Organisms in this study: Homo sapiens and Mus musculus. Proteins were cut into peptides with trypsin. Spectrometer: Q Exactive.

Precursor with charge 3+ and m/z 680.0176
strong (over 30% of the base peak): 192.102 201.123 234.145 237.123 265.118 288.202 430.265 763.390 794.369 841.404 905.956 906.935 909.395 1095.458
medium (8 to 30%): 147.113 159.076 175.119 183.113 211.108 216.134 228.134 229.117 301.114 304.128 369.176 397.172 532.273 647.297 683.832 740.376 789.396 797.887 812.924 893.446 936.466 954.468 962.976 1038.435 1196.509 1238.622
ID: INGEVSSISSKFETEPVSK
Confidence: near certain
Lower-ranked matches: none in contention
Mods: none
Precursor mass error: +2.1 ppm
Cleavages seen: 10 of 18
From protein: CD2-associated protein (CD2AP, Q9Y5K6)
Position in protein: 426-444
Residues whose order the peaks leave open: G3-E4, S6-I8, S9-K11, E13-E15, P16-V17
Ions assigned: y14^2 at 763.390; y17^2 at 905.956; y4 at 430.265; y2 at 234.145; y18^2 at 962.976; y15^2 at 812.924; b2 at 228.134; y11 at 1238.622; b2-17 at 211.108; y1 at 147.113; y7 at 789.396; y8 at 936.466; y2-18 at 216.134; b4-17 at 397.172; y18-17^2 at 954.468; NGE internal at 301.114
Probable co-eluting peptide: YTGEDFDEDLR/2 at m/z 680.29, with y1 at 175.119; b2 at 265.118; y2 at 288.202; y4 at 532.273; y5 at 647.297; y6 at 794.369; y7 at 909.395; y8 at 1038.435; y9 at 1095.458; y10 at 1196.509